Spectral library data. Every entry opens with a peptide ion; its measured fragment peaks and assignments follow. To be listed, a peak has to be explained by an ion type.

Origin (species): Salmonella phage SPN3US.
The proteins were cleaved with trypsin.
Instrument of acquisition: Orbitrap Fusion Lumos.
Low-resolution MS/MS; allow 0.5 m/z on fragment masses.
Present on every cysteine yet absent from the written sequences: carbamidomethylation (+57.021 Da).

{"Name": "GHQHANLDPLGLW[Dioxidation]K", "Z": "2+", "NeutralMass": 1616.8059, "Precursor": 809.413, "x": [110.18, 129.22, 147.14, 167.23, 195.22, 305.23, 323.27, 348.25, 365.28, 432.27, 460.23, 478.31, 485.92, 503.31, 531.28, 535.34, 571.08, 617.43, 645.30, 648.47, 703.42, 727.44, 745.49, 746.45, 758.43, 855.45, 856.39, 860.48, 873.43, 874.42, 1083.51, 1087.56, 1158.62, 1295.63], "intensity": [7, 8, 9, 7, 47, 14, 36, 26, 30, 10, 16, 10, 8, 6, 15, 37, 9, 6, 10, 10, 7, 7, 100, 12, 9, 5, 10, 9, 43, 7, 5, 10, 13, 10], "annotation": ["immonium H", "y1-H2O+", "y1+", "a2+", "b2+", "b3-H2O+", "b3+", "y2-NH3+", "y2+", "a4+", "b4+", "y3+", "b9++", "a5+", "b5+", "y4+", "y10-H2O++ or b11++", "a6+", "b6+", "y5+", "y12-H2O++", "y6-H2O+", "y6+", "y6+ 13C", "b7+", "b8-H2O+", "b8-NH3+", "y7+", "b8+", "b8+ 13C", "b10+", "y9+", "y10+", "y11+"]}
Certainty: 90%

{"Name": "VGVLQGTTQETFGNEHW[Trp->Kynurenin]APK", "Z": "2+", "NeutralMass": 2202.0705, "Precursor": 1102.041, "x": [129.07, 226.07, 244.16, 256.07, 315.18, 341.15, 369.20, 469.27, 480.14, 505.21, 642.29, 771.45, 942.34, 974.57, 1190.46], "intensity": [19, 45, 72, 100, 34, 35, 28, 16, 15, 31, 24, 20, 35, 14, 27], "annotation": ["a2+ or y1-H2O+", "y2-H2O+", "y2+", "b3+", "y3+", "a4+", "b4+", "a5+", "b5-NH3+", "y4+", "y5+", "y6+", "y8+", "y17++", "y10+"]}
Certainty: 90%

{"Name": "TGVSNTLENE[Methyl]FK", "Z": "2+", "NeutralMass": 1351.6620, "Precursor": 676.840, "x": [120.18, 129.17, 147.11, 159.04, 240.14, 258.15, 294.22, 345.19, 419.23, 437.26, 441.09, 442.17, 551.26, 680.25, 793.38, 802.28, 894.41, 1008.38, 1095.41, 1096.49], "intensity": [27, 70, 44, 100, 14, 58, 44, 14, 19, 22, 14, 14, 63, 69, 57, 15, 50, 39, 99, 20], "annotation": ["immonium F", "y1-H2O+", "y1+", "b2+", "b3-H2O+", "b3+", "y2+", "b4+", "y3-H2O+", "y3+", "b5-H2O+", "b5-NH3+", "y4+", "y5+", "y6+", "b8+", "y7+", "y8+", "y9+", "y9+ 13C"]}
Certainty: 90%

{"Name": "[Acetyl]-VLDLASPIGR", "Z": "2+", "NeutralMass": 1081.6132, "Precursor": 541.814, "x": [114.22, 175.28, 227.23, 237.25, 255.20, 327.27, 370.25, 425.30, 442.27, 483.30, 529.27, 530.27, 554.33, 600.33, 601.26, 713.37, 828.42, 829.36, 941.47], "intensity": [50, 8, 57, 10, 18, 21, 72, 9, 22, 9, 46, 13, 6, 65, 5, 40, 100, 11, 14], "annotation": ["a1+", "y1+", "a2+", "b2-H2O+", "b2+", "y3-H2O+", "b3+", "y4-NH3+", "y4+", "b4+", "y5+", "y5+ 13C", "b5+", "y6+", "y6+ 13C", "y7+", "y8+", "y8+ 13C", "y9+"]}
Certainty: 85%